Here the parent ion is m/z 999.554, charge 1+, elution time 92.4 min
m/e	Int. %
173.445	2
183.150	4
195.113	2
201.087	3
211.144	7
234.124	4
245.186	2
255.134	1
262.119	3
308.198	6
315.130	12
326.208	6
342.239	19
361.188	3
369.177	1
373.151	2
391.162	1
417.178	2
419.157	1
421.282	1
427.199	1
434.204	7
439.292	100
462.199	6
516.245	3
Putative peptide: AENFVPPLL
Confidence: 99%
Next best: none
PTMs: none | Molecular formula: C48H74N10O13 | Theoretical neutral mass: 998.5437 Da | Explained intensity: 90% | Bond coverage: 6 of 8 | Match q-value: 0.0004 | From protein: Exportin-1 (XPO1, O14980) | Precursor neutral mass: 998.547 Da | Order not shown by the fragments: A1-E2
Annotation:
183.150	internal-PL-CO
195.113	internal-PP
201.087	b2
211.144	internal-PL
234.124	internal-NF-CO
245.186	y2
262.119	internal-NF
308.198	internal-PPL
315.130	b3
342.239	y3
361.188	internal-NFV
373.151	internal-ENF-H2O
391.162	internal-ENF
421.282	y4-H2O
434.204	a4
439.292	y4
462.199	b4

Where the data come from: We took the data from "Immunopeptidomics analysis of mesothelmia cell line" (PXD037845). Source species: Homo sapiens. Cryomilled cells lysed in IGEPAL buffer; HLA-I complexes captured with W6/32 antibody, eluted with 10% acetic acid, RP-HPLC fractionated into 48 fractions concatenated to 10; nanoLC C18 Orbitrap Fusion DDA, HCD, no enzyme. Digestion: none; peptides measured without protease treatment. Note that the instrument was Orbitrap Fusion.